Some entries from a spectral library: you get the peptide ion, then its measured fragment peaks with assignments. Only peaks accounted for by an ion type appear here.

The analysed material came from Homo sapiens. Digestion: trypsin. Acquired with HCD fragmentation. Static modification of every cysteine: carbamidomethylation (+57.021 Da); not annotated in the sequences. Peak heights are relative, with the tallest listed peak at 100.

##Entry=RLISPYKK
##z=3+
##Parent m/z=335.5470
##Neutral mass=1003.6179
                  m/z    Relative intensity            annotation
               129.10                    75                y1-H2O
               130.09                     6                y1-NH3
               136.08                    11                imm(Y)
               147.11                    10                    y1
               242.20                    22                    a2
               258.18                     7                y2-NH3
               268.17                    31                  y4++
               270.19                    82                    b2
               275.21                    14                    y2
               292.16                     9           internal-YK
               311.68                     8                  y5++
               355.28                    42                    a3
               383.28                   100                    b3
               438.27                    25                    y3
               470.31                    34                    b4
               535.33                    56                    y4
               622.35                    12                    y5
Chance of being right: 99%

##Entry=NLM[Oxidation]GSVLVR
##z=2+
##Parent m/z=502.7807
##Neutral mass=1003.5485
                  m/z    Relative intensity            annotation
               159.11                    13        internal-SV-CO
               175.12                    16                    y1
               187.11                     5           internal-SV
               200.14                   100                    a2
               228.13                    22                    b2
               257.16                     5                y2-NH3
               274.19                     8                    y2
               311.17                     7              b3-CH4SO
               357.22                    16            y7-CH4SO++
               370.25                     4                y3-NH3
               375.17                    10                    b3
               387.27                    13                    y3
               389.22                    11                  y7++
               470.78                    14     precursor-CH4SO++
               486.34                    10                    y4
               573.38                    14                    y5
               630.39                   100                    y6
               713.43                    51              y7-CH4SO
               777.43                    70                    y7
Chance of being right: 99%

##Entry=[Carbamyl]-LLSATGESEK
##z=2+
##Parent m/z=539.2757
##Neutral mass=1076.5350
                  m/z    Relative intensity            annotation
               102.06                     7                imm(E)
               129.10                    98                    a1
               130.09                     9                y1-NH3
               147.11                    21                    y1
               157.10                   100                    b1
               159.08                     8           internal-SA
               173.13                     6        internal-LS-CO
               183.11                     5       internal-LS-H2O
               187.07                     7           internal-GE
               201.12                    18           internal-LS
               242.19                     5                    a2
               270.18                    29                    b2
               339.20                    15                b3-H2O
               357.21                     7                    b3
               363.19                    14                    y3
               395.68                     7              y8-H2O++
               410.24                     7                b4-H2O
               549.25                    19                    y5
               650.30                    36                    y6
               721.33                    30                    y7
               790.36                    10                y8-H2O
               808.37                    96                    y8
               903.45                     5                y9-H2O
               921.45                    34                    y9
Chance of being right: 99%

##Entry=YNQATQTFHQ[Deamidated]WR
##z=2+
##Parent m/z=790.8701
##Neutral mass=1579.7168
                  m/z    Relative intensity            annotation
               200.10                     6           internal-QA
               243.11                     5           internal-NQ
               261.08                     5                b2-NH3
               278.11                    34                    b2
               314.15                     6          internal-NQA
               361.20                    63                    y2
               406.17                    27                    b3
               490.24                    28                    y3
               578.26                     7                    b5
               588.28                     8                  y9++
               602.27                    11             b10-NH3++
               627.30                    41                    y4
               643.30                    21             y10-H2O++
               652.31                    28                 y10++
               700.83                     9             y11-NH3++
               709.33                     8                 y11++
               774.37                    51                    y5
               781.86                    33       precursor-H2O++
               782.35                    47       precursor-NH3++
               875.41                    55                    y6
              1003.47                    44                    y7
              1104.52                   100                    y8
              1157.55                     9                y9-H2O
              1175.55                    92                    y9
              1220.53                    10                   b10
              1303.61                    21                   y10
Chance of being right: 99%